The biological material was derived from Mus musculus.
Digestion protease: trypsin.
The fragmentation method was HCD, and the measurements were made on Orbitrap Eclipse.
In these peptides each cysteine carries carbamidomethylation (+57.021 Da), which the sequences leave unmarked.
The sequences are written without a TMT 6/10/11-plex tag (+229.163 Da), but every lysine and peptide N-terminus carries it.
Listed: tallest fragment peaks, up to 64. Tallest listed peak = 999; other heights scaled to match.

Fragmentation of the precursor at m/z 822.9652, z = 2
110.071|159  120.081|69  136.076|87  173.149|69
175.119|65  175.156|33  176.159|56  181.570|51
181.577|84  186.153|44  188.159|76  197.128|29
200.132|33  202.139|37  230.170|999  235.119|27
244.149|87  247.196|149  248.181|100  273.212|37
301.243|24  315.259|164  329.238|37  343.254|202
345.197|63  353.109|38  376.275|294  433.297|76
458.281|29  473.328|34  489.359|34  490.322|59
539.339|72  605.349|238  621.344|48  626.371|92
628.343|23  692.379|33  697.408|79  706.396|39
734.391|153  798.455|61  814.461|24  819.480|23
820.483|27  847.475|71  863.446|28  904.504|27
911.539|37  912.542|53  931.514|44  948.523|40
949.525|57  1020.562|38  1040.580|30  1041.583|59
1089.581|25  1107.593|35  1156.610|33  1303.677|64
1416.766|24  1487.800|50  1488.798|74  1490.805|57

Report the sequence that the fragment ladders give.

The uncharged mass of the precursor at m/z 822.9652 (2+) is 1643.916 Da.

y series, C-terminal residue first, counted from water plus a proton (19.018):
y1 376.275: +357.257 = K(+229.16)
y2 539.339: +163.064 = Y
y3 626.371: +87.032 = S
y4 697.408: +71.037 = A
y5 798.455: +101.047 = T
y6 911.539: +113.084 = L/I
y7 1040.580: +129.041 = E
Subtract the last y ion from the whole peptide (MH+): 604.34 = a gap that this step does not resolve

We read the b series from the N-terminus, starting from a proton (1.007):
b1 343.254: +342.247 = L/I with the terminal +229.16
b2 490.322: +147.068 = F
b3 605.349: +115.027 = D
b4 734.391: +129.042 = E
b5 847.475: +113.084 = L/I
b6 948.523: +101.048 = T

LFDELTASYK, calculated mass 1643.918 Da, is the peptide that was matched. The ladders do not distinguish L from I.

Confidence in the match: secure, 99%
Peak identities:
230.170 tag ion
376.275 y1
605.349 b3
343.254 b1
315.259 a1
734.391 b4
626.371 y3
136.076 Y immonium
697.408 y4
539.339 y2
847.475 b5
120.081 F immonium
798.455 y5
490.322 b2
948.523 b6
706.396 a4
911.539 y6
1040.580 y7
819.480 a5